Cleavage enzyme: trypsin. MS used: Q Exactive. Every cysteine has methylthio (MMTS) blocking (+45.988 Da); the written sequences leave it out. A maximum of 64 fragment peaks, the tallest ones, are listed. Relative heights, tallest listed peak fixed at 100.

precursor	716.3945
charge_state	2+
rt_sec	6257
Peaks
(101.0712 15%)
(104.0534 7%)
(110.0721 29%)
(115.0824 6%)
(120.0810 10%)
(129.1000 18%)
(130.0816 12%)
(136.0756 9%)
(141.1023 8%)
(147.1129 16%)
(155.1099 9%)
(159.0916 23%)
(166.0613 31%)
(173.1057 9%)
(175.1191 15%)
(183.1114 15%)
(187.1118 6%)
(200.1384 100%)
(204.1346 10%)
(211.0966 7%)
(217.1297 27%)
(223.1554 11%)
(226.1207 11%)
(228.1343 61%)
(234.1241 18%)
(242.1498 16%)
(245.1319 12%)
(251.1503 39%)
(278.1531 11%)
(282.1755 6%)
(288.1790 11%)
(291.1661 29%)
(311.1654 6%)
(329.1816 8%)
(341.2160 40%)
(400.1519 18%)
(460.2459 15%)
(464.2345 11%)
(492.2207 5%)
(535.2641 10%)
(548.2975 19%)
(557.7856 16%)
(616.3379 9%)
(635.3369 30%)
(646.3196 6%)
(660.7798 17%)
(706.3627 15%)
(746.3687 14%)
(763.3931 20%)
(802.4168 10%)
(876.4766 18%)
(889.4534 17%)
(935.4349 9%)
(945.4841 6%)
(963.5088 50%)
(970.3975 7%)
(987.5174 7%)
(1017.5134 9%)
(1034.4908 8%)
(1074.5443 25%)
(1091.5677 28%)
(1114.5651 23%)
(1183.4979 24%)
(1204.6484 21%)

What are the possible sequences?
NLLQSLQSSGISGK - 0.99

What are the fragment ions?
200.1384	a2
228.1343	b2
963.5088	y10
341.2160	b3
635.3369	y7
291.1661	y3
1091.5677	y11
1074.5443	y11-NH3
1204.6484	y12
763.3931	y8
548.2975	y6
876.4766	y9
147.1129	y1
242.1498	internal LQ
101.0712	immonium Q
746.3687	y8-NH3
204.1346	y2
329.1816	internal LQS

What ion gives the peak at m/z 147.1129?
Peak at m/z 147.1129, assigned y1: the last residue (K), charge 1+.

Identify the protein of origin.
GCN1 activator of EIF2AK4 (GCN1, A0A8V0ZCN4), residues 88 to 101.

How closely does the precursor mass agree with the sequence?
The deviation from the calculated m/z of 716.3937 is +1.1 ppm.

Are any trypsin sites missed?
Zero missed sites.